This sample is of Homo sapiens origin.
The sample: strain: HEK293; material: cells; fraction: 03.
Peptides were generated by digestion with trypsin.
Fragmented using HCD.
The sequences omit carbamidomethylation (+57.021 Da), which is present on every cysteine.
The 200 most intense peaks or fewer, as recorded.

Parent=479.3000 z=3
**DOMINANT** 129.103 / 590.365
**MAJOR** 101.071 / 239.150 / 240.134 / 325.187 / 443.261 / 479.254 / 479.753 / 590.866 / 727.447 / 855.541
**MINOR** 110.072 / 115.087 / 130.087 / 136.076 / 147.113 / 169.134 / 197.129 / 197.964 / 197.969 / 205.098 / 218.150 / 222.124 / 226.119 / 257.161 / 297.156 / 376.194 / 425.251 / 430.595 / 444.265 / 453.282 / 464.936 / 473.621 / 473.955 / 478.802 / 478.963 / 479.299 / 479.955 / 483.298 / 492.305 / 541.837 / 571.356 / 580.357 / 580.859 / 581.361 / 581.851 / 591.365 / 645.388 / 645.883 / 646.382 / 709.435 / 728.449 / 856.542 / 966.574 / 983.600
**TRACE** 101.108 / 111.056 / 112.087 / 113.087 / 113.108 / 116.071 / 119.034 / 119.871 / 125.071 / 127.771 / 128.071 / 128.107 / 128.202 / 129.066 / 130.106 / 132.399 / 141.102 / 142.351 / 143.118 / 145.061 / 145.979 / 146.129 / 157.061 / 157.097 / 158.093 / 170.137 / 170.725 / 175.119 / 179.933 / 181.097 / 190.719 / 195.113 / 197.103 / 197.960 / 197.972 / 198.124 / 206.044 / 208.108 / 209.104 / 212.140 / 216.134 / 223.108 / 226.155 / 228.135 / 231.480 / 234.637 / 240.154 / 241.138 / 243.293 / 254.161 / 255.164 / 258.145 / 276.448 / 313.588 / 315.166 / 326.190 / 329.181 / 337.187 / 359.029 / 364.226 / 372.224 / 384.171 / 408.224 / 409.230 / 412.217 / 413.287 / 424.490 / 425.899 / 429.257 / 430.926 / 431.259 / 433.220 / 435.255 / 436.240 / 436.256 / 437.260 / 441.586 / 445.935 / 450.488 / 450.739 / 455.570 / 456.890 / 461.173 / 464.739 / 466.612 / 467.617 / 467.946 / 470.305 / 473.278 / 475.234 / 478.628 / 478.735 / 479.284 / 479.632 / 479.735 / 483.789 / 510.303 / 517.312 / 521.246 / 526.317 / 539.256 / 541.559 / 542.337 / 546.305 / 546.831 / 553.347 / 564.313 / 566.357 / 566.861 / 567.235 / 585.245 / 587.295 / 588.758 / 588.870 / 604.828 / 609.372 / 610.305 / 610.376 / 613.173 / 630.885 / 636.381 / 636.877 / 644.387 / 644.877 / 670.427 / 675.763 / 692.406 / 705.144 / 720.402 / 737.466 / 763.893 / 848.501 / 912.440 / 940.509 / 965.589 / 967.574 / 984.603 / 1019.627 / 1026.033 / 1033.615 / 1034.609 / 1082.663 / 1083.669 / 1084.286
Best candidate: KQPVQKGVKPQAK
Probability: 99%
Other contenders: -
PTMs: none
Formula: C64H114N20O17
Calculated mass: 1434.8671 Da
Matched intensity: 65%
Protein match: Nucleolar and coiled-body phosphoprotein 1 (NOLC1, Q14978)
Residues: 143-155
Species: Homo sapiens
Residues whose order the peaks leave open: K1-Q2, P10-Q11
Fragment ions:
129.103 → y1-H2O
590.365 → y11++
443.261 → y4
240.134 → b2-NH3
239.150 → b2-H2O
727.447 → y7
590.866 → y11++ isotope
855.541 → y8
101.071 → imm Q
325.187 → internal QPV
169.134 → internal PV-CO
147.113 → y1
645.883 → y12-NH3++
645.388 → b12++
130.087 → y1-NH3
257.161 → b2
226.119 → internal QP
571.356 → y5
197.129 → internal PV
728.449 → y7 isotope
218.150 → y2
453.282 → b4
492.305 → y9++
646.382 → y12-NH3++ isotope
473.955 → p-NH3+++ isotope
297.156 → internal PQA
479.299 → p+++
591.365 → y11++ 2nd isotope
425.251 → y4-H2O
983.600 → y9
581.851 → y11-NH3++
856.542 → y8 isotope
966.574 → y9-NH3
541.837 → y10++
473.621 → p-NH3+++
444.265 → y4 isotope
709.435 → b6
967.574 → y9-NH3 isotope
130.106 → y1-H2O isotope
483.789 → y9-NH3++
609.372 → internal PVQKGV
436.256 → b4-NH3
101.108 → a1
510.303 → internal PVQKG
984.603 → y9 isotope
479.632 → p+++ isotope
670.427 → y6
240.154 → b2-H2O isotope
636.877 → b12-NH3++
364.226 → y7++
198.124 → internal QP-CO
228.135 → internal VQ
413.287 → internal KGVK
848.501 → b8-NH3
1082.663 → y10
564.313 → b5-NH3
337.187 → b3-NH3
329.181 → y3-NH3
1083.669 → y10 isotope
542.337 → y10++ isotope
157.097 → internal GV
636.381 → b12-H2O++
610.376 → internal PVQKGV isotope
437.260 → b4-NH3 isotope
241.138 → b2-NH3 isotope
326.190 → internal QPV isotope
170.137 → internal PV-CO isotope
226.155 → internal KP
692.406 → b6-NH3